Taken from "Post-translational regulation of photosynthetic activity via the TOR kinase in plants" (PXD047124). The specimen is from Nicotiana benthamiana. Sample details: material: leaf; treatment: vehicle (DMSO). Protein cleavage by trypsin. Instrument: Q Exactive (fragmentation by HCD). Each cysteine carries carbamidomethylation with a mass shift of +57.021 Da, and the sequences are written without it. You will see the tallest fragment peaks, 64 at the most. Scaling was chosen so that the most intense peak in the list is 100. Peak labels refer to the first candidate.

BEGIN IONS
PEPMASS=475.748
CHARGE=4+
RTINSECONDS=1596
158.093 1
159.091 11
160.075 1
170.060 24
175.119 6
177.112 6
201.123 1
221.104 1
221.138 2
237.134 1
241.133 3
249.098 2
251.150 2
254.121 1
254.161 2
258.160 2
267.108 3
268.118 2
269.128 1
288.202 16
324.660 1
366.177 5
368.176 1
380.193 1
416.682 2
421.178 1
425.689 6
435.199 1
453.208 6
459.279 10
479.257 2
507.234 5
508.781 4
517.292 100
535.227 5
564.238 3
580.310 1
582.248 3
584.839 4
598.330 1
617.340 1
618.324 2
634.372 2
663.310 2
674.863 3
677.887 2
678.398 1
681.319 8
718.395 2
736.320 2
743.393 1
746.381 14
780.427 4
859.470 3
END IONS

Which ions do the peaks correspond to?
175.119 (y1 +R); 288.202 (y2 +I); 580.310 (y4 +YE); 780.427 (y6 +VT); 517.292 (y8²⁺ +PR); 618.324 (y10²⁺ +SD); 674.863 (y11²⁺ +L); 743.393 (y12²⁺ +H); 158.093 (y1-NH3); 508.781 (y8-NH3²⁺); 258.160 (a2); 201.123 (int. LS); 249.098 (int. EH-H2O); 251.150 (int. HL); 254.161 (int. PR); 267.108 (int. EH); 366.177 (int. VEH); 380.193 (int. EHL); 453.208 (int. HLSD); 479.257 (int. VEHL); 617.340 (int. PRVTY); 746.381 (int. PRVTYE); 159.091 (imm. W)

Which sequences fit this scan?
WVEHLSDPRVTYEIR
Confidence: confident

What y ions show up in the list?
y1, y2, y4, y6, y8, y10, y11 and y12.

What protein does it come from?
Catalase isozyme 1 (CAT-1, P49319, Nicotiana tabacum), residues 450 to 464; it is shared, with other genes numbering 3.